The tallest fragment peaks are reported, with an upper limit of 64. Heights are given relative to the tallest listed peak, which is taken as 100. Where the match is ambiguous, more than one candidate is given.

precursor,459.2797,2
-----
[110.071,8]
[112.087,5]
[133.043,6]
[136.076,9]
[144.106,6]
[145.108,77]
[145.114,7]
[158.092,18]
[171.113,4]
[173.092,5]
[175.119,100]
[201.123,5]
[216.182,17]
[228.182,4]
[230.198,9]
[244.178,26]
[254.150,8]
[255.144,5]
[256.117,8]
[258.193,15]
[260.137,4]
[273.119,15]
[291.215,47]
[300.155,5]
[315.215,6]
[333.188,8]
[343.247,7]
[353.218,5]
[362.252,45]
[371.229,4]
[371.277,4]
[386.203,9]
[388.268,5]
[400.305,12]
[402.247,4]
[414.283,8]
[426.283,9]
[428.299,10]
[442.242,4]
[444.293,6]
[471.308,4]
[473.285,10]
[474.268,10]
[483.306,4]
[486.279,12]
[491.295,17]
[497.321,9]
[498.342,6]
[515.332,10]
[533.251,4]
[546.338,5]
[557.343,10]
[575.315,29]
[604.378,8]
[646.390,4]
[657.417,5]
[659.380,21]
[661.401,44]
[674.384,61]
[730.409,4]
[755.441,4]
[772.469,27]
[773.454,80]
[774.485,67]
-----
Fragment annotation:
imm(R-NH3)	112.087
whole tag	145.108
y1-NH3+	158.092
y1+	175.119
a1+	216.182
b1+	244.178
y2-NH3+	273.119
internal ALD	300.155
b2+	343.247
y3-NH3+	386.203
b3-H2O+	426.283
b3+	444.293
y4+	474.268
b4-H2O+	497.321
b4+	515.332
y5+	575.315
y6+	674.384
Proposed sequence: [iTRAQ4plex]-VVTALDR (prob. 95%)
Modified residues: an iTRAQ 4-plex tag on the N-terminus; Formula: C37[13C]3H72N11[15N]O12; Precursor error: -1.7 ppm; Backbone bonds with an ion: 5 of 6; Species: Mus musculus; Neutral mass: 916.545 Da

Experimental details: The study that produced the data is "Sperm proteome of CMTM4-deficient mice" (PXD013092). Taxon: Mus musculus. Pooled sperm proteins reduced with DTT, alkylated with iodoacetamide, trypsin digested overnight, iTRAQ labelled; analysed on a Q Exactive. Experimental condition: material: sperm; itraq mix: Cmtm4 knockout and wild type. Proteins were digested with trypsin. What were the spectra measured on? Q Exactive.